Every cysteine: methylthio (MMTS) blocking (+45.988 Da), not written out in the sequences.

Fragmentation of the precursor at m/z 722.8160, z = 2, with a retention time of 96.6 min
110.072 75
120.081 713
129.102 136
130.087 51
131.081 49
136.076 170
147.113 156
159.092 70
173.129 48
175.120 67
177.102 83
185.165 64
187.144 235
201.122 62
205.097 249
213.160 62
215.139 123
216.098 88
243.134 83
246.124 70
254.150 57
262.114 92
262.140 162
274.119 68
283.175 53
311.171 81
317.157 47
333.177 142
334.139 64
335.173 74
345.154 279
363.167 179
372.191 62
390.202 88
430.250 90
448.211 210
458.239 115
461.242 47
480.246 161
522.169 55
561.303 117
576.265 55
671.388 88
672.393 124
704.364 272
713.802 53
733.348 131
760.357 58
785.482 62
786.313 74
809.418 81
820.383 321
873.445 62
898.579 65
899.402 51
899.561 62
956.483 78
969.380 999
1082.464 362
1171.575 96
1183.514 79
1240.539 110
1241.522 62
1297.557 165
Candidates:
1. FGGTICSGDIWDK 99%
Theoretical neutral mass: 1443.6163 Da
Bonds covered: 9 of 12
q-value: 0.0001
From protein: Complement C8 alpha chain (C8a, D3ZWD6)
Order taken from the database: G3-T4, G8-D9, I10-W11
Peak labels:
- 120.081: F immonium
- 129.102: y1-H2O
- 130.087: y1-NH3
- 147.113: y1
- 159.092: W immonium
- 177.102: a2
- 187.144: internal-TI-CO
- 205.097: b2
- 215.139: internal-TI
- 216.098: internal-GGT
- 262.140: y2
- 335.173: a4
- 345.154: b4-H2O
- 363.167: b4
- 458.239: b5-H2O
- 561.303: y4
- 733.348: y6
- 820.383: y7
- 969.380: y8
- 1082.464: y9
- 1240.539: y11
- 1297.557: y12

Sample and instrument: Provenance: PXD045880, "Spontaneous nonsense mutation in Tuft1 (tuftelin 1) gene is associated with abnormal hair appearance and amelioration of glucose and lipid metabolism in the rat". The biological material was derived from Rattus norvegicus. The enzyme used for digestion was trypsin. The mass spectrometer used was Orbitrap Exploris 480, with HCD as the fragmentation method.